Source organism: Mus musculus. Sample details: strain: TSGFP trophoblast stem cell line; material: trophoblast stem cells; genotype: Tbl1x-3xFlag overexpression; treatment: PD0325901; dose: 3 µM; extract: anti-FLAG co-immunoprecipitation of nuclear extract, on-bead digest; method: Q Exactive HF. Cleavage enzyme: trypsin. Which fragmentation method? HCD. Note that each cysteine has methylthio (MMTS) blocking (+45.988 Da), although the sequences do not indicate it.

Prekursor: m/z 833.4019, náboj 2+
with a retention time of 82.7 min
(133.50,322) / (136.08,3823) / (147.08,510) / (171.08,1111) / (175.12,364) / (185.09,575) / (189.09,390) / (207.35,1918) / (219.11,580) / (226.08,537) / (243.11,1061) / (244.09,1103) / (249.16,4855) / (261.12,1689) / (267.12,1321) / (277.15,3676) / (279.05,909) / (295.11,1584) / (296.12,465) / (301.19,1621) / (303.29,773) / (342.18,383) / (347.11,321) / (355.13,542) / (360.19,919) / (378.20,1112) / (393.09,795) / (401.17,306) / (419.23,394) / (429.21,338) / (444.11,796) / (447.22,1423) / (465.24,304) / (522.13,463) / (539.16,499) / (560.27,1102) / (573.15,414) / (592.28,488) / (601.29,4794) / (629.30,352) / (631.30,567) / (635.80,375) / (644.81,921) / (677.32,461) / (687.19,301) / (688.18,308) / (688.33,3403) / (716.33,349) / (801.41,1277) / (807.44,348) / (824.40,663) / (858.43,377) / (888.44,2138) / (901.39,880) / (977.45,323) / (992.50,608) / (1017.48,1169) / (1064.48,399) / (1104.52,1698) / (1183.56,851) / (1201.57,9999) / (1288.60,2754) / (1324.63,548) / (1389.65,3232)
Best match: YLTSPSESLGAGSDGPK
Match confidence: 99%
Alternatives: -
Modified residues: none; Cleavages seen: 11 of 16; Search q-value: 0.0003; Protein's organism: Mus musculus; Specificity: one end was not made by the enzyme; Stretches of unproven order: Y1-L2, G12-D14, G15-K17
What each peak is: 136.08 -> immonium Y; 171.08 -> int. TS-H2O; 185.09 -> int. SP; 189.09 -> int. TS; 249.16 -> a2; 277.15 -> b2; 301.19 -> y3; 360.19 -> b3-H2O; 378.20 -> b3; 401.17 -> int. SPSE; 447.22 -> b4-H2O; 465.24 -> b4; 560.27 -> y6; 592.28 -> y13-H2O++; 601.29 -> y13++; 631.30 -> y7; 635.80 -> y14-H2O++; 644.81 -> y14++; 688.33 -> y8; 801.41 -> y9; 824.40 -> p-H2O++; 888.44 -> y10; 1017.48 -> y11; 1104.52 -> y12; 1183.56 -> y13-H2O; 1201.57 -> y13; 1288.60 -> y14; 1389.65 -> y15